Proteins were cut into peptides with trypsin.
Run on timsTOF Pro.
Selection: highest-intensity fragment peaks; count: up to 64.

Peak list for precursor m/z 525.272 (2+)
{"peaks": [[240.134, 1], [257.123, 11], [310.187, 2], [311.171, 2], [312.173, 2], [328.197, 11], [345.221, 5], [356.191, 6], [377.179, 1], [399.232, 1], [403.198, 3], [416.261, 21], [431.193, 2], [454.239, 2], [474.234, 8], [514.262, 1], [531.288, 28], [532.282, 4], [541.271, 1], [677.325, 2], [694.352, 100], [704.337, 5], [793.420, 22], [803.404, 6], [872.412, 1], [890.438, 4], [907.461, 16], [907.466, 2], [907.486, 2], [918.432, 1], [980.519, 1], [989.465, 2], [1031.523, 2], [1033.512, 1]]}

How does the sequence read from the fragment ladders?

Precursor record: m/z 525.272 | charge 2+ | neutral mass 1048.529 Da.

For the y series, read from the C-terminus and start from water plus a proton (19.018):
y? 345.221: +326.203 = residues not identified by this step
y? 416.261: +71.040 = A
y? 531.288: +115.027 = D
y? 694.352: +163.064 = Y
y? 793.420: +99.068 = V
y? 907.461: +114.041 = N
What is left from the last y ion to MH+: 142.08 = tentatively A + A

b series | from N-terminus | start H+ (1.007):
b? 257.123: +256.116 = tentatively Q + Q
b? 356.191: +99.068 = V

Partial sequence: [142.08]NVYDA[326.203].

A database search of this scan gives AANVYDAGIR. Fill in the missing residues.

Gap 142.08 -> AA (142.074)
Gap 326.203 -> GIR (326.207)
The whole peptide comes to 1048.530 Da, against 1048.529 measured.

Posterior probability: 99%
Assignments:
b3	257.12
y3-17	328.20
y3	345.22
b4	356.19
internal NVY	377.18
y4-17	399.23
y4	416.26
y8^2	454.24
y5-17	514.26
y5	531.29
y6-17	677.33
y6	694.35
y7	793.42
y8-17	890.44
y8	907.46